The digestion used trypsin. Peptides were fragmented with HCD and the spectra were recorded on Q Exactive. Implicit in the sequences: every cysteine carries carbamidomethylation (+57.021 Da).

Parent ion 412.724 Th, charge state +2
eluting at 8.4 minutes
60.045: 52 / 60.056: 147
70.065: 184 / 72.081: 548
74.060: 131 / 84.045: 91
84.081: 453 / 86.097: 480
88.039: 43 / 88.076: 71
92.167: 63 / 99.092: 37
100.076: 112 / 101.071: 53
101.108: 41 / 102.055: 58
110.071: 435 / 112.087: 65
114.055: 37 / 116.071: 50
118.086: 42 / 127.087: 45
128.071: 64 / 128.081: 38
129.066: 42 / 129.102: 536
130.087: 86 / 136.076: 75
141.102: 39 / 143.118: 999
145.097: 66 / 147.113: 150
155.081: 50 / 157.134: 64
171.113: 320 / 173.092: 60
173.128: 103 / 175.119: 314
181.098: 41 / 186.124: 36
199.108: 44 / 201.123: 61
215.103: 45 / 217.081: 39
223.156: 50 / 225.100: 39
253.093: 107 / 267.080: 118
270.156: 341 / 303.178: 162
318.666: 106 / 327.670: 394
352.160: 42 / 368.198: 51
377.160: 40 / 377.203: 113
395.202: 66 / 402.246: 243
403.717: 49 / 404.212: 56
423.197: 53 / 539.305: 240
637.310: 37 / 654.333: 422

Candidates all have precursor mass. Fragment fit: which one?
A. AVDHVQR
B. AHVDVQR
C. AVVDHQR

AVDHVQR, option A. Ion matches (b and y): 10 for A, 5 for B and 6 for C.

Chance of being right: 99%
Annotation:
imm. V	72.081
imm. Q-NH3	84.045
imm. D	88.039
imm. Q	101.071
imm. H	110.071
imm. R-NH3	112.087
a2	143.118
b2	171.113
y1	175.119
internal VD	215.103
internal DH-CO	225.100
internal DH	253.093
y4++	270.156
y2	303.178
y5-H2O++	318.666
y5++	327.670
internal VDH	352.160
y6-H2O++	368.198
y6++	377.203
a4	395.202
y3	402.246
precursor-H2O++	403.717
precursor-NH3++	404.212
b4	423.197
y4	539.305
y5-NH3	637.310
y5	654.333